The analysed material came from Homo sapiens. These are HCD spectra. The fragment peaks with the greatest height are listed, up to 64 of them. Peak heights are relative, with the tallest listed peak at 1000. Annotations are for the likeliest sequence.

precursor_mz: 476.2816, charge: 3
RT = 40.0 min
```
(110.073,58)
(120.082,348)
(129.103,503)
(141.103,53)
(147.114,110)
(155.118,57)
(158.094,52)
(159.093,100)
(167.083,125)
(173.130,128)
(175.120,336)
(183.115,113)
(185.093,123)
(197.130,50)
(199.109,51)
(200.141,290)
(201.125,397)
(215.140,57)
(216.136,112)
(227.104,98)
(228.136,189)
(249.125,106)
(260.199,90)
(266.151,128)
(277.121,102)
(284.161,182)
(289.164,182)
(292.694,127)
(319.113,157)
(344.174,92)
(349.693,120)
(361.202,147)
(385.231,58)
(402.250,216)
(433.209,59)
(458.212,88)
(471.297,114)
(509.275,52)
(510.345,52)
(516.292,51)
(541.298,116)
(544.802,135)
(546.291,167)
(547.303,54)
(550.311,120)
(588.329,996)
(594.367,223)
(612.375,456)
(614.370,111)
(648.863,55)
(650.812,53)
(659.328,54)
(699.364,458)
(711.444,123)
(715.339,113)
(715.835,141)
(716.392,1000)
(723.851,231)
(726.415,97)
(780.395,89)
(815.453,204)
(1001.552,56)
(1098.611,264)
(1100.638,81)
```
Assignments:
mz,ion
175.120,y1 +R
361.202,y2 +W
588.329,y4 +LN
716.392,y5 +Q
815.453,y6 +V
1001.552,y8 +SV
1098.611,y9 +P
201.125,b2 +IS
612.375,b6
711.444,b7 +V
158.094,y1-NH3
344.174,y2-NH3
699.364,y5-NH3
541.298,y9-NH3++
648.863,y11-NH3++
183.115,b2-H2O
594.367,b6-H2O
173.130,a2
167.083,int(PS-H2O)
185.093,int(PS)
200.141,int(VQ-CO)
216.136,int(SK)
228.136,int(VQ)
266.151,int(PSV-H2O)
284.161,int(PSV)
159.093,W immonium
Candidate: ISKPSVVQLNWR, 99%
Modifications: none
Chemical formula: C65H107N19O17
Calculated monoisotopic mass: 1425.8092 Da
Intensity explained: 59%
Cleavages seen: 8 of 11
Protein: Olfactomedin-4 (OLFM4, Q6UX06)
Protein's organism: Homo sapiens
Measured neutral mass: 1425.823 Da
Residues the ladder does not order: I1-S2, S5-V6, L9-N10